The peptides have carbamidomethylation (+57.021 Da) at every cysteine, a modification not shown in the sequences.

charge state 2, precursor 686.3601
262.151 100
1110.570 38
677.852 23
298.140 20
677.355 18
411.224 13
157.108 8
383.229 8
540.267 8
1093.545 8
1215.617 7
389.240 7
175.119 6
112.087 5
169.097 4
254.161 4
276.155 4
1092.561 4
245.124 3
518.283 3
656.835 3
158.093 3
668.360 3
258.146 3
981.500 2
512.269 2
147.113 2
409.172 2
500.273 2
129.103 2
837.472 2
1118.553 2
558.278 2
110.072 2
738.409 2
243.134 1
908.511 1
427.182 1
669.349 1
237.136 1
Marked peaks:
110.072,imm. H
112.087,imm. R-NH3
157.108,y1-H2O+
158.093,y1-NH3+
175.119,y1+
237.136,b2-NH3+
245.124,y2-NH3+
254.161,b2+
258.146,internal-VAS
262.151,y2+
677.355,parent-H2O++
677.852,parent-NH3++
738.409,b6+
837.472,b7+
908.511,b8+
981.500,y9+
1092.561,b10-H2O+
1093.545,b10-NH3+
1110.570,b10+
1118.553,y10+
1215.617,y11+
Plausible peptides:
1) RPHYAIVASDSR	firm, 99%
PTMs: none | Elemental formula: C59H94N20O18 | Mass error: +0.1 ppm | Explained intensity: 74% | Bond coverage: 8 of 11 | Source protein: Small ribosomal subunit protein bS16 (rpsP, A1B8V3) | Species: Paracoccus denitrificans | Stretches of unproven order: Y4-I6, S9-D10

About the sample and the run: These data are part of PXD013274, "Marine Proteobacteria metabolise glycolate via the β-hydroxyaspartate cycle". organism=Paracoccus denitrificans PD1222. The sample: strain: PD1222; material: cells; time: mid-exponential phase; extract: SDS lysate, tryptic peptides (SP3). Proteolysis: trypsin. Data acquired on Q Exactive.